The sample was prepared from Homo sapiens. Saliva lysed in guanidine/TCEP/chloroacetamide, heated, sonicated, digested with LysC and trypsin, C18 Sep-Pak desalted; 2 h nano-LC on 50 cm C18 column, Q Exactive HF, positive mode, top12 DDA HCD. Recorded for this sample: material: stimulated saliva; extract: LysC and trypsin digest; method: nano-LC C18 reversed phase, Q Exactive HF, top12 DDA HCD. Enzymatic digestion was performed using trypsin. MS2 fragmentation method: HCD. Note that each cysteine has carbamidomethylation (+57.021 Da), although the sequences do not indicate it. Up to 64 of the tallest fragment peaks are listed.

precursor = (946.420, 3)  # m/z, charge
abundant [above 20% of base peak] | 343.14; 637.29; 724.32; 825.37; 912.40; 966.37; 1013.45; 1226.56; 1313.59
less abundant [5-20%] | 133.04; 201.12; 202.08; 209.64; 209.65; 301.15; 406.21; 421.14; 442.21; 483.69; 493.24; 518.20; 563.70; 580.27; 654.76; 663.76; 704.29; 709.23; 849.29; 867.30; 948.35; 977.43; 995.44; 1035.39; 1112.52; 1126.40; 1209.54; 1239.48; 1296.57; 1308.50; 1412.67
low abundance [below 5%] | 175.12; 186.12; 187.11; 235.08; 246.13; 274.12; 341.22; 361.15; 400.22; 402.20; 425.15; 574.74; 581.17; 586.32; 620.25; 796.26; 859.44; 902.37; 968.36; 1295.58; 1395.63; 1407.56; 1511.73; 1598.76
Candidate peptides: {"M[Oxidation]SGECQSAVCISVVSNVTSTSGSSGSSR": 0.99}
Formula: C108H185N35O48S3; Calculated mass: 2836.2273 Da; Bonds covered: 23 of 27; Protein: Keratin, type II cytoskeletal 2 oral (KRT76, Q01546); Organism: Homo sapiens; Precursor neutral mass: 2836.238 Da
Assignments:
ion	m/z
y11	1013.45
y10	912.40
y14	1313.59
b9	966.37
y8	724.32
y7	637.29
y9	825.37
internal-CIS-H2O	343.14
y13	1226.56
y12	1112.52
y15	1412.67
b12-H2O	1308.50
b10	1126.40
b8	867.30
y5	493.24
imm. C(cam)	133.04
b6	709.23
y14-NH3	1296.57
y6	580.27
b11	1239.48
b9-H2O	948.35
internal-VSN	301.15
y4	406.21
b8-H2O	849.29
y11-H2O	995.44
b4	421.14
internal-SN	202.08
internal-IS	201.12
y13-NH3	1209.54
y15-NH3	1395.63
y14-H2O	1295.58
b7	796.26
internal-SV	187.11
internal-CIS	361.15
y1	175.12
b9-CH4SO	902.37
b2	235.08
b13-H2O	1407.56
b5	581.17
y17	1598.76
internal-CI	274.12
y16	1511.73
internal-CI-CO	246.13
internal-SNVT	402.20
internal-VVSN	400.22